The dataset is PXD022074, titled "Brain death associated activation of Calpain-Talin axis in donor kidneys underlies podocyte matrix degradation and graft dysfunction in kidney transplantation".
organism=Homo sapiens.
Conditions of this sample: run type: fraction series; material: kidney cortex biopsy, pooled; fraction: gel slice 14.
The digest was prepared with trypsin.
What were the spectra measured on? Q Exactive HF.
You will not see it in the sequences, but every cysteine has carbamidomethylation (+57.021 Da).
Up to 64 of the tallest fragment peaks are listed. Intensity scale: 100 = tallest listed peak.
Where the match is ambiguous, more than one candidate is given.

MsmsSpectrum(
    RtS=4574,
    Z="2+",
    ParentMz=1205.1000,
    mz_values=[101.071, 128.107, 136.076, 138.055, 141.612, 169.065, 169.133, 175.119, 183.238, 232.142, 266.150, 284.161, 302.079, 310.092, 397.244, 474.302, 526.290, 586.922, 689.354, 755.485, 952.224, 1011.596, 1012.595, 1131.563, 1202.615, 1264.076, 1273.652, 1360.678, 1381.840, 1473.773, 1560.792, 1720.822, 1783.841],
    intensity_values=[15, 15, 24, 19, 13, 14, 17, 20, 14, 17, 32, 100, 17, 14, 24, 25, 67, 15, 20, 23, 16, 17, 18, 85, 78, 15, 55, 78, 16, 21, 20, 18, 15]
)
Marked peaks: 175.119 is y1 +R, 474.302 is y4 +SVL, 755.485 is y7 +PLA, 1131.563 is y10 +SCE, 1202.615 is y11 +A, 1273.652 is y12 +A, 1360.678 is y13 +S, 1473.773 is y14 +L, 1560.792 is y15 +S, 1720.822 is y16 +C, 284.161 is b2 +(ac)-LQ, 397.244 is b3 +L, 526.290 is b4 +E, 689.354 is b5 +Y, 266.150 is b2-H2O, 128.107 is a1, 101.071 is imm(Q), 136.076 is imm(Y)
Shortlist:
  (ac)-LQLEYCSLSAASCEPLASVLR (confidence 85%)
  anything else (confidence 15%)
Modified residues: acetylation on the N-terminus | Molecular formula: C103H169N27O35S2 | Monoisotopic mass: 2408.1716 Da | Mass error: +5.8 ppm | Intensity explained: 75% | Protein: Ribonuclease inhibitor (RNH1, P13489) | Measured neutral mass: 2408.185 Da | Order not shown by the fragments: L1-Q2, S12-E14, P15-A17, S18-L20